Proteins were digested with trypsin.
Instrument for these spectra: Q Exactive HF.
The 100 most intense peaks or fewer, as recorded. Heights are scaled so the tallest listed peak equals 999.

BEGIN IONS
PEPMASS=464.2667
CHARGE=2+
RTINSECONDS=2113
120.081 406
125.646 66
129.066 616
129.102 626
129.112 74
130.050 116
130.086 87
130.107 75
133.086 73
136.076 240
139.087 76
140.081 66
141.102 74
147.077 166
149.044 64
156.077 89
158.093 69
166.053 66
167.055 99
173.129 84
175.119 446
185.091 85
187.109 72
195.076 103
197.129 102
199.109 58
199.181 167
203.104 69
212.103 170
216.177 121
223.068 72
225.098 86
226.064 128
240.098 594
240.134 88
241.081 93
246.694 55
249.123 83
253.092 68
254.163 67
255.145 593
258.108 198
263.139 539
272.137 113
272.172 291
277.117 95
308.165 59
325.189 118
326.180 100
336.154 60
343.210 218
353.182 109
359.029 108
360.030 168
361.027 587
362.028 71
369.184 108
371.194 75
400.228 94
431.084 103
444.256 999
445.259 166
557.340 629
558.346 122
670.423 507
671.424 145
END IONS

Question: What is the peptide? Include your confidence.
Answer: EQLITAPR
Match probability: 0.99

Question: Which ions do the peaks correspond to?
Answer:
- Imm-R, 129.11
- y1-NH3, 158.09
- y1, 175.12
- b2-H2O, 240.10
- b2-NH3, 241.08
- y2-H2O, 254.16
- y2-NH3, 255.15
- b2, 258.11
- y2, 272.17
- y3-NH3, 326.18
- y3, 343.21
- b3-H2O, 353.18
- b3, 371.19
- y4, 444.26
- y4 isotope, 445.26
- y5, 557.34
- y5 isotope, 558.35
- y6, 670.42
- y6 isotope, 671.42

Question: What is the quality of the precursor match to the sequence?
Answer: The mass error is +0.3 ppm, as the calculated m/z is 464.2665.

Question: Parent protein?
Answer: Dipeptidyl-peptidase 5 (AFUA_2G09030, P0C959, Aspergillus fumigatus), residues 22 to 29; the same sequence is also encoded elsewhere (other genes: 3).

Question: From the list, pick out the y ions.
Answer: y1, y2, y3, y4, y5 and y6.